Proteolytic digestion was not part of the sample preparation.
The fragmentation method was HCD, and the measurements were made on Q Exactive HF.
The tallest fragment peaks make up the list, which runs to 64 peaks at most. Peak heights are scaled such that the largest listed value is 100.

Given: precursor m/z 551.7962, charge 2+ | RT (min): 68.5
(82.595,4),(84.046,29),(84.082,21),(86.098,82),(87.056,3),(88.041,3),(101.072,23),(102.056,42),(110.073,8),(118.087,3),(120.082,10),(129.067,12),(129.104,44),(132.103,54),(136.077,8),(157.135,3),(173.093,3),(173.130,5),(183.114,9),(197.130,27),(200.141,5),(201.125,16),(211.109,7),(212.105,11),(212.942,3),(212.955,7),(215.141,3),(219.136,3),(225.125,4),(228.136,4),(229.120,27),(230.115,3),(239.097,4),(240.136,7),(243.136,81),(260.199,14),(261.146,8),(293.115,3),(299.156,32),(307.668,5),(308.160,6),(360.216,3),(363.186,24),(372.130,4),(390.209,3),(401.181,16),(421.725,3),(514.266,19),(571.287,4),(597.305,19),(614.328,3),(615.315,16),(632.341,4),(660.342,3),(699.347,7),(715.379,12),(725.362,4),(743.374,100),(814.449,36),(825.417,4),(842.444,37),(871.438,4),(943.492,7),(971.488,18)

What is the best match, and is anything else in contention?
{"REDLTQVEL": 0.99}

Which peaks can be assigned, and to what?
b6 (743.37) | imm L/I (86.10) | y2-18 (243.14) | y1 (132.10) | imm E (102.06) | b7 (842.44) | a7 (814.45) | b5-18^2 (299.16) | imm E-18 (84.05) | int. LT-18 (197.13) | int. DL (229.12) | b6-18^2 (363.19) | imm Q (101.07) | b5-18 (597.31) | b4 (514.27) | b8 (971.49) | int. DL-28 (201.13) | b5 (615.32) | b3 (401.18) | a6 (715.38) | int. TQ-18 (212.11) | y2 (261.15) | a8 (943.49) | b5^2 (308.16) | int. QV-28 (200.14) | b6-18 (725.36) | b7-17 (825.42) | int. QV (228.14) | b7^2 (421.73) | int. TQ (230.12) | int. LT (215.14) | imm D (88.04) | y3 (360.22)

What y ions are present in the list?
y1, y2 and y3.

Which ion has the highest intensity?
m/z 743.374 = b6; the first 6 residues (REDLTQ), charge 1+.